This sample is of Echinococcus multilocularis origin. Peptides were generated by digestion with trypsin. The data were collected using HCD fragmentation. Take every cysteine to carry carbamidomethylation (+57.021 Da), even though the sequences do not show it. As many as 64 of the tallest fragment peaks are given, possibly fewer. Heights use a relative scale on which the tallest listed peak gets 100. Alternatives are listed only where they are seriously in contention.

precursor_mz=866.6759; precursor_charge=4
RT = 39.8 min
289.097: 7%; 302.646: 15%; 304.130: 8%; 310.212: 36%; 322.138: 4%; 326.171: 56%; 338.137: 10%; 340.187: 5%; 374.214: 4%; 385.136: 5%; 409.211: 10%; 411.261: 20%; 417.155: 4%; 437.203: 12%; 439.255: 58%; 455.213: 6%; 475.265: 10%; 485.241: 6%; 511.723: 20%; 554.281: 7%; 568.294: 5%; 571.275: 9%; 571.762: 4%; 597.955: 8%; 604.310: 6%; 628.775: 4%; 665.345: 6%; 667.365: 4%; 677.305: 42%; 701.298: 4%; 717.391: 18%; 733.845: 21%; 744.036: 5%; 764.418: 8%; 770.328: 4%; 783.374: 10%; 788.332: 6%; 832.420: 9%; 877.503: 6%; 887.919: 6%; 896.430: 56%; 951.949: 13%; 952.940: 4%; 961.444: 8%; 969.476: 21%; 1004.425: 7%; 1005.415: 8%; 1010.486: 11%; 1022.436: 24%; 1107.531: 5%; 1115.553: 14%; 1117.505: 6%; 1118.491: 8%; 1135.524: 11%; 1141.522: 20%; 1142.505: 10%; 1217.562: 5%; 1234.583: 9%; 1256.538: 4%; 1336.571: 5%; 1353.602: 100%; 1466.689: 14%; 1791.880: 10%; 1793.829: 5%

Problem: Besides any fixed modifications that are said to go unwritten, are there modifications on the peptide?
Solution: No.

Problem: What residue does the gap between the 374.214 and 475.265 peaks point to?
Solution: The match is threonine (T): gap 101.051, residue mass 101.048.

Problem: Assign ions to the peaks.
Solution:
| m/z | ion |
|---|---|
| 374.214 | y3 |
| 475.265 | y4 |
| 604.310 | y5 |
| 717.391 | y6 |
| 832.420 | y7 |
| 969.476 | y8 |
| 485.241 | y8 2+ |
| 1141.522 | y10 |
| 1256.538 | y11 |
| 628.775 | y11 2+ |
| 1353.602 | y12 |
| 677.305 | y12 2+ |
| 1466.689 | y13 |
| 733.845 | y13 2+ |
| 783.374 | y14 2+ |
| 896.430 | y16 2+ |
| 597.955 | y16 3+ |
| 1010.486 | y18 2+ |
| 1115.553 | y20 2+ |
| 744.036 | y20 3+ |
| 322.138 | b3 |
| 1022.436 | b9 |
| 1135.524 | b10 |
| 1234.583 | b11 |
| 1336.571 | y12-NH3 |
| 887.919 | y16-NH3 2+ |
| 951.949 | y17-H2O 2+ |
| 304.130 | b3-H2O |
| 1004.425 | b9-H2O |
| 1005.415 | b9-NH3 |
| 1117.505 | b10-H2O |
| 1118.491 | b10-NH3 |
| 1217.562 | b11-NH3 |
| 1107.531 | a10 |
| 289.097 | int CQ |
| 310.212 | int LVP |
| 326.171 | int VEP |
| 385.136 | int PDGD |
| 417.155 | int CQQ |
| 439.255 | int PIVE |
| 455.213 | int VEPE |
| 665.345 | int PIVEPE |

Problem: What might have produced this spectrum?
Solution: YASICQQNGLVPIVEPEVLPDGDHDLETAQR
Assignment confidence: 99%
Other contenders: nothing close